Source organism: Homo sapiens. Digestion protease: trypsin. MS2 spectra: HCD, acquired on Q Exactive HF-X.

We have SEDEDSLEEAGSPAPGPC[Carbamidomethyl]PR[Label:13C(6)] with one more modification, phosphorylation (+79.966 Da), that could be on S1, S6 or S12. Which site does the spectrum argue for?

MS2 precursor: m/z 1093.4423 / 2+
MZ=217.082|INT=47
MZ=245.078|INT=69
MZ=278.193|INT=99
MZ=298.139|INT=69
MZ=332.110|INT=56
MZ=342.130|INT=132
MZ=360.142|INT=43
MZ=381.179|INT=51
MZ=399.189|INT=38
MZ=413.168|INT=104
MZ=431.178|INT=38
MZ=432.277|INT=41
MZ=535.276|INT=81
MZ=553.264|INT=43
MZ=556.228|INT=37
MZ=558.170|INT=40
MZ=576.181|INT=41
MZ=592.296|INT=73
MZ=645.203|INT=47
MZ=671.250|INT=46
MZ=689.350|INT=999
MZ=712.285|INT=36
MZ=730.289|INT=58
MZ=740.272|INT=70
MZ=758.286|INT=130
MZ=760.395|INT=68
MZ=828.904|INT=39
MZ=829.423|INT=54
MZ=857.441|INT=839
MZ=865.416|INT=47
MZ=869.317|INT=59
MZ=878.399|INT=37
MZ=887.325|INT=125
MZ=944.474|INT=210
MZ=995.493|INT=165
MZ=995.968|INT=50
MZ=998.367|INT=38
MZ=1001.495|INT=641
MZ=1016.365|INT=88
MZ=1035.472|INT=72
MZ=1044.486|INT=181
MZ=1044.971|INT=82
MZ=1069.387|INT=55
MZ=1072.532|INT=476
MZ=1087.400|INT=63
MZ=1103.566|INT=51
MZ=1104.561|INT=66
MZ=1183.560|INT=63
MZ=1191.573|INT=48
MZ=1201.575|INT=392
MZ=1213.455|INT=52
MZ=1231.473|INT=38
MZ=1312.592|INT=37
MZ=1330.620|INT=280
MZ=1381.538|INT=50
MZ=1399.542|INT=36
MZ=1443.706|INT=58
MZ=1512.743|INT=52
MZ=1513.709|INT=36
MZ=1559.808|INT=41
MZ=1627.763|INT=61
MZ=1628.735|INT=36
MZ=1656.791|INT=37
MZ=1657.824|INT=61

It sits on S6: SEDEDS[Phospho]LEEAGSPAPGPC[Carbamidomethyl]PR[Label:13C(6)]. A fit to b2 at 217.082, b3 at 332.110 and b5 at 576.181 is obtained with S6 and not with S1. S6 accounts for y10 at 1001.495, y11 at 1072.532 and y12 at 1201.575, which S12 cannot do.

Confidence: firm
Peak assignments: 278.19 -> y2; 535.28 -> y4; 592.30 -> y5; 689.35 -> y6; 760.40 -> y7; 857.44 -> y8; 944.47 -> y9; 1001.50 -> y10; 1072.53 -> y11; 1201.58 -> y12; 1330.62 -> y13; 1443.71 -> y14; 217.08 -> b2; 332.11 -> b3; 576.18 -> b5; 1183.56 -> y12-H2O; 1627.76 -> y16-H3PO4; 558.17 -> b5-H2O; 645.20 -> b6-H3PO4; 758.29 -> b7-H3PO4; 887.33 -> b8-H3PO4; 1016.37 -> b9-H3PO4; 1087.40 -> b10-H3PO4; 1231.47 -> b12-H3PO4; 1399.54 -> b14-H3PO4; 245.08 -> internal ED